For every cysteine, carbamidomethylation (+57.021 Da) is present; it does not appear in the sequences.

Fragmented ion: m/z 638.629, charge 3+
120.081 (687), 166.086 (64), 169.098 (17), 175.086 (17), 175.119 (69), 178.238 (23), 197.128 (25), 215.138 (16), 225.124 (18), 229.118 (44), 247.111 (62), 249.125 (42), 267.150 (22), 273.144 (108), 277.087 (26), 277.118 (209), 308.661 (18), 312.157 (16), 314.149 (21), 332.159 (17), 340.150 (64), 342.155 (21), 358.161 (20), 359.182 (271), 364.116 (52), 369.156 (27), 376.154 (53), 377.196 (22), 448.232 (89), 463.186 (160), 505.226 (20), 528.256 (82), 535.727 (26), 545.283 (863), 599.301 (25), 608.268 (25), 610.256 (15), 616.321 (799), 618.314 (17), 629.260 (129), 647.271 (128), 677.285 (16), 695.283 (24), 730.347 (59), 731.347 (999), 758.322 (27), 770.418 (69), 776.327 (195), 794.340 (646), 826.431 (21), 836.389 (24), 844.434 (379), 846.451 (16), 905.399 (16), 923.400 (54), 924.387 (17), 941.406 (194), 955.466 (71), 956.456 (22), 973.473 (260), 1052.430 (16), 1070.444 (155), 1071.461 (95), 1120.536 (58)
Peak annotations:
175.119  y(1)
377.196  y(2)
448.232  y(3)
545.283  y(4)
273.144  y(4)^2
616.321  y(5)
308.661  y(5)^2
731.347  y(6)
844.434  y(7)
973.473  y(8)
1120.536  y(9)
247.111  b(2)
376.154  b(3)
463.186  b(4)
647.271  b(6)
794.340  b(7)
941.406  b(8)
1070.444  b(9)
359.182  y(2)-18
528.256  y(4)-17
599.301  y(5)-17
826.431  y(7)-18
955.466  y(8)-18
956.456  y(8)-17
312.157  b(3)-64
629.260  b(6)-18
776.327  b(7)-18
923.400  b(8)-18
1052.430  b(9)-18
169.098  int(AP)
229.118  int(LD)
249.125  int(FE-28)
277.087  int(M(ox)E)
277.118  int(FE)
314.149  int(PSF-18)
332.159  int(PSF)
340.150  int(ELD-18)
358.161  int(ELD)
364.116  int(M(ox)ES)
505.226  int(FELD)
608.268  int(PSFFE)
120.081  immonium F
Candidate: VM(ox)ESPSFFELDAPAW(ox)R
P(correct): 90%
Next best: none in contention
Modifications: oxidation on M2 and oxidation on W15
Calculated monoisotopic mass: 1912.8666 Da
Intensity explained: 92%
Bond coverage: 13 of 15
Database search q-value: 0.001
From protein: Pyruvate dehydrogenase E1 component subunit beta (LOC113496524, A0A7E5VTA1)
Neutral mass: 1912.865 Da

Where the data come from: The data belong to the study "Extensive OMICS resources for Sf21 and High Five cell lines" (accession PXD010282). Species in the dataset: Spodoptera frugiperda and Trichoplusia ni. Sample conditions: strain: High Five; material: cells; extract: tryptic peptides, high pH reversed-phase prefractionated; method: MaxQuant Andromeda peak list, HCD FTMS. The digestion used trypsin. Where isotope peaks gave a fragment's charge, it was converted to its singly charged m/z.